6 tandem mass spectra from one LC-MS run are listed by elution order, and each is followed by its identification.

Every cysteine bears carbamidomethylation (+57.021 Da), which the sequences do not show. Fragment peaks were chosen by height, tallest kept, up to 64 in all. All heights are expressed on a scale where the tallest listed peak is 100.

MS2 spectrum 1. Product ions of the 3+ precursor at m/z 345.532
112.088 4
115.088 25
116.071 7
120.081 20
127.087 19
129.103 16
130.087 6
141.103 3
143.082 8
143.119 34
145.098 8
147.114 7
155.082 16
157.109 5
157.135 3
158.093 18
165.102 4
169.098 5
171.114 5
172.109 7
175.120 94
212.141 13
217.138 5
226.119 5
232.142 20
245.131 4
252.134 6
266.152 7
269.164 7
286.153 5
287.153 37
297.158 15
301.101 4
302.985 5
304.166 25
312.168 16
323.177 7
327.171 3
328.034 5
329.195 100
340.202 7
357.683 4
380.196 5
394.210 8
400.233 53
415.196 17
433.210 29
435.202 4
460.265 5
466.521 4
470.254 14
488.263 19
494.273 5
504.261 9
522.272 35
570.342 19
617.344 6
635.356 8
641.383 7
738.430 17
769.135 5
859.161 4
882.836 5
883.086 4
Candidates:
#1 AAGPPAGLAPGR | 99%
PTMs: none
Calculated monoisotopic mass: 1033.5669 Da
Order not shown by the fragments: G3-P4
Matched peaks: immonium R-NH3 (112.088) | a2 (115.088) | int(GP-CO) (127.087) | int(PA-CO) (141.103) | b2 (143.082) | int(GL-CO) (143.119) | int(GP) (155.082) | y1-H2O (157.109) | y1-NH3 (158.093) | y3²⁺ (165.102) | int(PA) (169.098) | int(GL) (171.114) | a3 (172.109) | y1 (175.120) | int(AGP) (226.119) | y2 (232.142) | int(GPP) (252.134) | int(PPA) (266.152) | a4 (269.164) | b4 (297.158) | y3-NH3 (312.168) | int(AGPP) (323.177) | y3 (329.195) | b5 (394.210) | y4 (400.233) | a7 (494.273) | b7-H2O (504.261) | b7 (522.272) | y6 (570.342) | b8-H2O (617.344) | b8 (635.356) | y7 (641.383) | y8 (738.430)

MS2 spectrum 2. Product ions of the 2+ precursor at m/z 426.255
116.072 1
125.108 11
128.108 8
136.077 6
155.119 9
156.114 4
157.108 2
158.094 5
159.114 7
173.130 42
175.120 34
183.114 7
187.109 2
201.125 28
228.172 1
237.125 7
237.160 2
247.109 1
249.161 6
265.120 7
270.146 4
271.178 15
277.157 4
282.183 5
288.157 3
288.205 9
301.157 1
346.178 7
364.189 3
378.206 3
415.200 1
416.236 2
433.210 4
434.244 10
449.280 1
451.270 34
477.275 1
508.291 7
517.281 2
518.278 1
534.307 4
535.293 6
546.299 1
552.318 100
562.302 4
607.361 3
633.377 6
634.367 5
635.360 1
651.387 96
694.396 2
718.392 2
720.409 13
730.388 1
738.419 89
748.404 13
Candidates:
#1 LSVTYLR | 99%
PTMs: none
Calculated monoisotopic mass: 850.4913 Da
Order not shown by the fragments: none
Matched peaks: immonium Y (136.077) | y1-H2O (157.108) | y1-NH3 (158.094) | int(SV-CO) (159.114) | a2 (173.130) | y1 (175.120) | b2-H2O (183.114) | int(SV) (187.109) | b2 (201.125) | int(TY-CO) (237.125) | int(TY-H2O) (247.109) | int(YL-CO) (249.161) | int(TY) (265.120) | int(SVT-H2O) (270.146) | y2-NH3 (271.178) | int(YL) (277.157) | b3-H2O (282.183) | int(SVT) (288.157) | y2 (288.205) | int(VTY-H2O) (346.178) | int(VTY) (364.189) | int(TYL) (378.206) | y3-NH3 (434.244) | y3 (451.270) | int(VTYL) (477.275) | y4-H2O (534.307) | y4-NH3 (535.293) | b5-H2O (546.299) | y4 (552.318) | y5-H2O (633.377) | y5 (651.387) | y6-H2O (720.409) | y6 (738.419)

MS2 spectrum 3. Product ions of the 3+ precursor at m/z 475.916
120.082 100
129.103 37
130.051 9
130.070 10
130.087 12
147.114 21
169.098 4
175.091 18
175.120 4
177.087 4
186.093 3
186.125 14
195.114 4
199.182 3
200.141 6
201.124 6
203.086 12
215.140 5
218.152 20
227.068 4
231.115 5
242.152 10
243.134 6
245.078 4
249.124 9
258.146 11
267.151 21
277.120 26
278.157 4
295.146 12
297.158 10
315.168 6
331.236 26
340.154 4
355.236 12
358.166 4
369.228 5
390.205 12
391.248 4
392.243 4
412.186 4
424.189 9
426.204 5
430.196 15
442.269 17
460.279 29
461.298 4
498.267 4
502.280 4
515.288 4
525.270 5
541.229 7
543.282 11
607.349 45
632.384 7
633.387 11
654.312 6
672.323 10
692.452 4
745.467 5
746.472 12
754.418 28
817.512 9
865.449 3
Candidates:
#1 GKEN(deam)LEFFELAK | 99%
PTMs: deamidation on N4
Calculated monoisotopic mass: 1424.7187 Da
Order not shown by the fragments: G1-K2
Matched peaks: immonium F (120.082) | y1-H2O (129.103) | y1-NH3 (130.087) | y1 (147.114) | b2-NH3 (169.098) | b2 (186.125) | y2-H2O (200.141) | y2-NH3 (201.124) | int(LE-CO) (215.140) | y2 (218.152) | int(EN(deam)-H2O) (227.068) | int(LE) (243.134) | int(EN(deam)) (245.078) | int(EF-CO) (249.124) | int(KE) (258.146) | int(FF-CO) (267.151) | int(EF) (277.120) | int(FF) (295.146) | b3-H2O (297.158) | b3 (315.168) | y3 (331.236) | int(EN(deam)L-H2O) (340.154) | int(EN(deam)L) (358.166) | int(LEF) (390.205) | b4-H2O (412.186) | int(EFF) (424.189) | b4 (430.196) | y4-H2O (442.269) | y4 (460.279) | a5 (515.288) | b5-H2O (525.270) | b5 (543.282) | y5 (607.349) | b6-H2O (654.312) | b6 (672.323) | y6 (754.418) | y7-H2O (865.449)

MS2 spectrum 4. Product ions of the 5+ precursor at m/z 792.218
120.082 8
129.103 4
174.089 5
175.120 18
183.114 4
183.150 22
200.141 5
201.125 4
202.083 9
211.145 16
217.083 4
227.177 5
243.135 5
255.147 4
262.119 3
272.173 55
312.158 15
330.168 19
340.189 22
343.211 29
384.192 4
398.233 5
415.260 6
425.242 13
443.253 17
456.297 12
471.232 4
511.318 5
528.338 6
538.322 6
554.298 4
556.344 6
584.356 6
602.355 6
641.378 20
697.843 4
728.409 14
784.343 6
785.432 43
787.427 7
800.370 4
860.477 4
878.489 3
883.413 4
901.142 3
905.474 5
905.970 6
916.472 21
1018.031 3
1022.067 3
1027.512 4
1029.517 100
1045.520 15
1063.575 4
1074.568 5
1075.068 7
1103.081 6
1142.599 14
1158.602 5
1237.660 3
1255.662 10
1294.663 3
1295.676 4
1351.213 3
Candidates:
#1 NSSQEPRPTLSNTIQRPQLGPTANLPLEMGSGQLAPR picked at isotope +1 | 90%
PTMs: none
Calculated monoisotopic mass: 3955.0334 Da
Order not shown by the fragments: N1-S2, S3-R16, P17-Q18, P21-A23
Matched peaks: a2 (174.089) | y1 (175.120) | int(LS-H2O) (183.114) | int(LP-CO) (183.150) | int(LS) (201.125) | b2 (202.083) | int(LP) (211.145) | int(LE) (243.135) | y2-NH3 (255.147) | y2 (272.173) | int(PLE) (340.189) | y3 (343.211) | int(PTAN) (384.192) | y4 (456.297) | int(PLEM) (471.232) | y5 (584.356) | y6 (641.378) | b13-H2O²⁺ (697.843) | y7 (728.409) | y8 (785.432) | b25³⁺ (901.142) | b16²⁺ (905.474) | b16²⁺ 13C (905.970) | y9 (916.472) | b18²⁺ (1018.031) | y10-H2O (1027.512) | y10 (1045.520) | b19²⁺ (1074.568) | b19²⁺ 13C (1075.068) | b20²⁺ (1103.081) | b21-H2O²⁺ (1142.599) | y11 (1158.602) | b23²⁺ (1237.660) | y12 (1255.662) | b24²⁺ (1294.663) | b25²⁺ (1351.213)

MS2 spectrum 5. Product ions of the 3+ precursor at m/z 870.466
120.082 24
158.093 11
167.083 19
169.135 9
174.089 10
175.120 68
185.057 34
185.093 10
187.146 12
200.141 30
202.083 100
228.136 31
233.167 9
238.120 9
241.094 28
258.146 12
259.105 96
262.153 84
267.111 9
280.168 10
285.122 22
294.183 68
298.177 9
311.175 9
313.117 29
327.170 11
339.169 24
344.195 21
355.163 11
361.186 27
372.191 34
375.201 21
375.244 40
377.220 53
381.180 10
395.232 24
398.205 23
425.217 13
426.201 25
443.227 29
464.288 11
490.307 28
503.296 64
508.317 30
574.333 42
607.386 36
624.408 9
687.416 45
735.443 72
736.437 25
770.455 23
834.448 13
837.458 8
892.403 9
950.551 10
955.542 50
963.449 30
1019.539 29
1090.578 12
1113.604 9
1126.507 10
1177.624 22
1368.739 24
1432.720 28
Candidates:
#1 NSGLAPPVTIVQPSASAGQM(ox)LAQISR | 99%
PTMs: oxidation on M20
Calculated monoisotopic mass: 2608.3643 Da
Order not shown by the fragments: N1-S2, P6-T9, I10-Q12, P13-S16, G18-Q19, Q23-I24
Matched peaks: y1-NH3 (158.093) | int(PS-H2O) (167.083) | a2 (174.089) | y1 (175.120) | b2-NH3 (185.057) | int(PS) (185.093) | int(VQ-CO) (200.141) | b2 (202.083) | int(VQ) (228.136) | b3-H2O (241.094) | int(SGL) (258.146) | b3 (259.105) | y2 (262.153) | int(PVT-H2O) (280.168) | int(PPV) (294.183) | int(PVT) (298.177) | a4 (344.195) | b4-NH3 (355.163) | b4 (372.191) | int(PPVT) (395.232) | b5-H2O (425.217) | b5-NH3 (426.201) | b5 (443.227) | y4 (503.296) | int(PPVTI) (508.317) | y5 (574.333) | int(PPVTIV) (607.386) | y6 (687.416) | y7-CH4SO (770.455) | y7 (834.448) | b9 (837.458) | y9-CH4SO (955.542) | y9 (1019.539) | y10 (1090.578) | y11-CH4SO (1113.604) | y14-CH4SO (1368.739) | y14 (1432.720)

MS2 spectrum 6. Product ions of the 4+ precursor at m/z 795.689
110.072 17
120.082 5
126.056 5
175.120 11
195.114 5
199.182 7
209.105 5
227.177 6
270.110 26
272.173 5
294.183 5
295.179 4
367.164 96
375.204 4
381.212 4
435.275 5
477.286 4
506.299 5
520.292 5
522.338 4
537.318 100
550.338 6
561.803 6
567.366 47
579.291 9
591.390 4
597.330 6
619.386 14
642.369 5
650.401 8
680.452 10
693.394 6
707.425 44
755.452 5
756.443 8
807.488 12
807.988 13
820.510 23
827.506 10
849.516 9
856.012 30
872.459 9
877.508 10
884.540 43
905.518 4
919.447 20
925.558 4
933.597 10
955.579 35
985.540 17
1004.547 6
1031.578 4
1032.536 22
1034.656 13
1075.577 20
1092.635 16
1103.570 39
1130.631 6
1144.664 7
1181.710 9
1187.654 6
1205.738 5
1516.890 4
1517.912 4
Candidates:
#1 (pyro)-QDPVRPWGLAPPGDPPPTLLHAGFLPPVVR | 99%
PTMs: cyclisation to pyroglutamate on the N-terminus
Calculated monoisotopic mass: 3178.7080 Da
Order not shown by the fragments: Q1-R5, P6-G8, P11-D14, P17-L19, G23-F24, P26-V29
Matched peaks: immonium H (110.072) | immonium F (120.082) | y1 (175.120) | int(PGD) (270.110) | int(PPV) (294.183) | int(PPGD) (367.164) | int(LLHA) (435.275) | int(PPPTL) (506.299) | y5-NH3 (550.338) | y5 (567.366) | b5 (579.291) | int(PPPTLL) (619.386) | y6 (680.452) | y15²⁺ (807.488) | y15²⁺ 13C (807.988) | y16²⁺ (856.012) | y8 (884.540) | b8 (919.447) | y9 (955.579) | b9 (1032.536) | a10 (1075.577) | y10 (1092.635) | b10 (1103.570) | y11 (1205.738) | y14 (1516.890)

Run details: The sample was prepared from Homo sapiens. The digesting enzyme was trypsin. Fragmentation type: HCD.